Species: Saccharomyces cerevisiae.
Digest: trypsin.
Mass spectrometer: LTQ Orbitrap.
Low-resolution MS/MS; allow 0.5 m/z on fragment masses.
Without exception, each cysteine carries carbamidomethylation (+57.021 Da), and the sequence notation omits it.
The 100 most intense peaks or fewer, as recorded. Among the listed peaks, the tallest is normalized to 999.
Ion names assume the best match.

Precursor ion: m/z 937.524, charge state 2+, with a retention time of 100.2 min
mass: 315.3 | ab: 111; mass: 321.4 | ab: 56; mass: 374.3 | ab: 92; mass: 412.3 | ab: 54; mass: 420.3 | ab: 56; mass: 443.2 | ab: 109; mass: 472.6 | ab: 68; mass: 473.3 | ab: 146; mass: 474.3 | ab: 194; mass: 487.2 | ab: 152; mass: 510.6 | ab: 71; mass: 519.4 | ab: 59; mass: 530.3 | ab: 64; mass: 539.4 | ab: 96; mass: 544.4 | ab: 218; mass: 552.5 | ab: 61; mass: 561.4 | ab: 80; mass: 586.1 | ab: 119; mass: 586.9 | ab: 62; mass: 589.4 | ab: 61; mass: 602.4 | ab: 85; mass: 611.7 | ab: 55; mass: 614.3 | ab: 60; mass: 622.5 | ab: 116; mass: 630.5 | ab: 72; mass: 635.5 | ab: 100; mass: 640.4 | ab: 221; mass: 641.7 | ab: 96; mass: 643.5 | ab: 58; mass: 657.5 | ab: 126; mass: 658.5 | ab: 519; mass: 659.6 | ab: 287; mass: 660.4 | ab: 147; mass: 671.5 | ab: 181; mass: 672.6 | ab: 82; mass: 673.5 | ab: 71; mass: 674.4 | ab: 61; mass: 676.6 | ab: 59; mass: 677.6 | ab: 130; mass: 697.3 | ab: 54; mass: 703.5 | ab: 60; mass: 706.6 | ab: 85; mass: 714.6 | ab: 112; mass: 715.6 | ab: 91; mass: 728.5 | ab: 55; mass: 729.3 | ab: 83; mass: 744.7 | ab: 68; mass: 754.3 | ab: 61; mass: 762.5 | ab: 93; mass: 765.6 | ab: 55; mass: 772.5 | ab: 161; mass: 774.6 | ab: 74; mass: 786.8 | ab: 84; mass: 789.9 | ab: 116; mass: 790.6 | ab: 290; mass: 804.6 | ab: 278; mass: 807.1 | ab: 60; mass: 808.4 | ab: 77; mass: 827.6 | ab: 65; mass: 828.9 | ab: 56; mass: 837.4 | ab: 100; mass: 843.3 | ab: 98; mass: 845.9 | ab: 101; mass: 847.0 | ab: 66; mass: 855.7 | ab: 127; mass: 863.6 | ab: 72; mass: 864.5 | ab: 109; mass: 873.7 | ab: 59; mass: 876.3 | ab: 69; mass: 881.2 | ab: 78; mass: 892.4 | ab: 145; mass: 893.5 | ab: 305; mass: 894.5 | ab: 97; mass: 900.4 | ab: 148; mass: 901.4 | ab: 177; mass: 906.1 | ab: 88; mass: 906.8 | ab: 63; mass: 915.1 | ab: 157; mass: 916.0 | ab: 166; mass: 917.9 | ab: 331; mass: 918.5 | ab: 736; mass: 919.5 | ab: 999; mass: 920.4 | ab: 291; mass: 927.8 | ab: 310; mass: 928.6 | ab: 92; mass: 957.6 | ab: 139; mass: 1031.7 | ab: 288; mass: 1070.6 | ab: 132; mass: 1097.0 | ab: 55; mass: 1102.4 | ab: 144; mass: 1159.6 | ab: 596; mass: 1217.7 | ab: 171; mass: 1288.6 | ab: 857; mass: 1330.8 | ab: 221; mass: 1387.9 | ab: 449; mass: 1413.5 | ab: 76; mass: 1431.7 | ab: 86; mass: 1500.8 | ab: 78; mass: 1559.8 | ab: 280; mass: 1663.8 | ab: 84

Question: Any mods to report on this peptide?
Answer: No modifications to list.

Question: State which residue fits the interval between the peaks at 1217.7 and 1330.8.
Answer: Measured gap 113.1 versus residue mass 113.1: a match to leucine or isoleucine (L/I).

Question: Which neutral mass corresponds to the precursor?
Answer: By the relation M = (m/z − 1.00728) × 2, M is 1873.033 Da.

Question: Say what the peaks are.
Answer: 315.3 y3 +PAK, 443.2 y4 +Q, 544.4 y5 +T, 657.5 y6 +I, 804.6 y7 +F, 1031.7 y9 +NL, 1159.6 y11 +GA, 1288.6 y12 +E, 1387.9 y13 +V, 1500.8 y14 +I, 1663.8 y15 +Y, 881.2 y16(2+) +P, 374.3 b3 +IPY, 772.5 b7, 957.6 b9 +AN, 1070.6 b10 +L, 1217.7 b11 +F, 1330.8 b12 +I, 1431.7 b13 +T, 1559.8 b14 +Q, 640.4 y6-NH3

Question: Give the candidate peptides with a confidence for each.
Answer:
- IPYIVEGANLFITQPAK	99%

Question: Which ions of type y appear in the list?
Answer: y3, y4, y5, y6, y7, y9, y11, y12, y13, y14, y15 and y16.

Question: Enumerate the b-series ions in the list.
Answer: b3, b7, b9, b10, b11, b12, b13 and b14.

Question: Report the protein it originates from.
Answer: NAD-specific glutamate dehydrogenase (GDH2, P33327), residues 885 to 901.